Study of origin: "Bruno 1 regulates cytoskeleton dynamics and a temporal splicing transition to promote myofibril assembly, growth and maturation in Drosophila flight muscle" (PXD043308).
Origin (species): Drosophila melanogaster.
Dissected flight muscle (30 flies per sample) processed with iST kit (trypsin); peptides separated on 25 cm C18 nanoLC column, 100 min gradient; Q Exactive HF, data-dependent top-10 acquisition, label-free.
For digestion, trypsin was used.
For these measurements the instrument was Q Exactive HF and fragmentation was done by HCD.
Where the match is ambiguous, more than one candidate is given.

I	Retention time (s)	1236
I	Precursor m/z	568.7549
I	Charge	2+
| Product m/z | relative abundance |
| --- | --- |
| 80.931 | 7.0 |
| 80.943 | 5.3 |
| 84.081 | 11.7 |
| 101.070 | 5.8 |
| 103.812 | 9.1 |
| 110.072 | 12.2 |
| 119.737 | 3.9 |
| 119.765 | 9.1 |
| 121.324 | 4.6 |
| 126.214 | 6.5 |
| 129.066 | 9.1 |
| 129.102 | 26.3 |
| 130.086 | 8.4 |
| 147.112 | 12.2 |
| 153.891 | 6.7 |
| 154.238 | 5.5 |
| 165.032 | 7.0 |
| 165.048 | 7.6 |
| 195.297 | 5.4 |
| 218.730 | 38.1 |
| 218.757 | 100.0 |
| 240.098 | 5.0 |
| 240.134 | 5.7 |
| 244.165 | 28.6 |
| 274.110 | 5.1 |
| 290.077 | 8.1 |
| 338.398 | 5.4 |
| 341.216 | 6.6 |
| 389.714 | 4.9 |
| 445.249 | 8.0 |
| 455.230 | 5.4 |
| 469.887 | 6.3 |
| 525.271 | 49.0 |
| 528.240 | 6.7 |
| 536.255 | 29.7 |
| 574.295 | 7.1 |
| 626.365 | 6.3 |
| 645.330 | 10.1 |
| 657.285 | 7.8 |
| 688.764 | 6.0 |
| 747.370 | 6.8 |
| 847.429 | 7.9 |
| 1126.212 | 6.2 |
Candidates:
* EC(+57.02)TTAEGNVR, probable, 90%
Molecular formula: C43H73N15O19S | Calculated monoisotopic mass: 1135.4928 Da | Explained intensity: 8% | Cleavages seen: 4 of 9 | Protein match: Lamin Dm0 (Lam, P08928) | Residues whose order the peaks leave open: E1-C2, G7-R10
What each peak is: {"445.25": "y4", "574.30": "y5 +E", "645.33": "y6 +A", "847.43": "y8 +TT", "290.08": "b2 +EC(+57.02)"}